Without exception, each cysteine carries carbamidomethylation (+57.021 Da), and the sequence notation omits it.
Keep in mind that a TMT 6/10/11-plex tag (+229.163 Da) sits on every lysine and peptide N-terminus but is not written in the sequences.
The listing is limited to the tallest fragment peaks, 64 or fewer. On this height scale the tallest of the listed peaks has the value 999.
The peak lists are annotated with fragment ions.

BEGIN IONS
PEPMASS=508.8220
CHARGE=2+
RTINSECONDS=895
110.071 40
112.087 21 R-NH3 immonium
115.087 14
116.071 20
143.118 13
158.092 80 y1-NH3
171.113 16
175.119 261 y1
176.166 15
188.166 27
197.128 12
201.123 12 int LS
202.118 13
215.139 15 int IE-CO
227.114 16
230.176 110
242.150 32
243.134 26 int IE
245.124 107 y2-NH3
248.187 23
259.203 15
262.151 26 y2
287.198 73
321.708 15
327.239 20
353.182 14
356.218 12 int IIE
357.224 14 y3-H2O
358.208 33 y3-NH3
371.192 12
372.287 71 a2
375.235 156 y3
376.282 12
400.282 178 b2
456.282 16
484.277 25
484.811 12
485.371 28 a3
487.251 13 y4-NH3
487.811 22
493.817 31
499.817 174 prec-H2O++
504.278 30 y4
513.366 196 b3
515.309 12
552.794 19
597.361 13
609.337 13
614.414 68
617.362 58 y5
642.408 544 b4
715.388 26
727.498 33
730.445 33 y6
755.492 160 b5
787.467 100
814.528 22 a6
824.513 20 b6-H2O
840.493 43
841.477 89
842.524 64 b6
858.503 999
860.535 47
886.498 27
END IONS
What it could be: {"GIIELSR": "possible, 50%", "GILELSR": "possible, 50%"}
These differ only by I and L, which have the same mass.

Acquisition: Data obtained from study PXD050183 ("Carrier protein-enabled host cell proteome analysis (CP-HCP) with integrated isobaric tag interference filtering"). Sample organism: Escherichia coli. Sample conditions: strain: DH5-alpha; material: cell lysate digest; medium: LB broth. Proteolysis was carried out with trypsin. Mass spectrometer: Orbitrap Fusion. Fragmentation method: HCD.